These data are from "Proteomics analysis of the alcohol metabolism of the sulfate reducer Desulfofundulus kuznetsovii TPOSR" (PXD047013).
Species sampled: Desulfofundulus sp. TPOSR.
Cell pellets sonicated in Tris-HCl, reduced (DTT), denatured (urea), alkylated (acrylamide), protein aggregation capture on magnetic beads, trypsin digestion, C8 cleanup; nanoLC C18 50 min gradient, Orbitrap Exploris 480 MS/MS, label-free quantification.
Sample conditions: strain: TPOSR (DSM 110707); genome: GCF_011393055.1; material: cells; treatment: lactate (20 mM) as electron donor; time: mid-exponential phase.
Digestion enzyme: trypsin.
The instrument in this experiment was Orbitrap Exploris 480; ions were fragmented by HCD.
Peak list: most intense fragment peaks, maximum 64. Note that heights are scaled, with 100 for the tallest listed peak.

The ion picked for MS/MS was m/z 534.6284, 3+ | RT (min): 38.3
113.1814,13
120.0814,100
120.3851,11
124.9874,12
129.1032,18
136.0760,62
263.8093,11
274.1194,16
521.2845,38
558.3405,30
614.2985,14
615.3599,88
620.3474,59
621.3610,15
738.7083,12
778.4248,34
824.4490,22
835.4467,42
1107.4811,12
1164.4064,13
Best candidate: HGGIVGVFGYGGGVIGR
Certainty: probable
Theoretical neutral mass: 1600.8474 Da
Explained intensity: 76%
Ion assignments:
m/z 120.08: immonium F
m/z 615.36: y7
m/z 136.08: immonium Y
m/z 620.35: b7
m/z 835.45: y9
m/z 521.28: b6
m/z 778.42: y8
m/z 558.34: y6
m/z 824.45: b9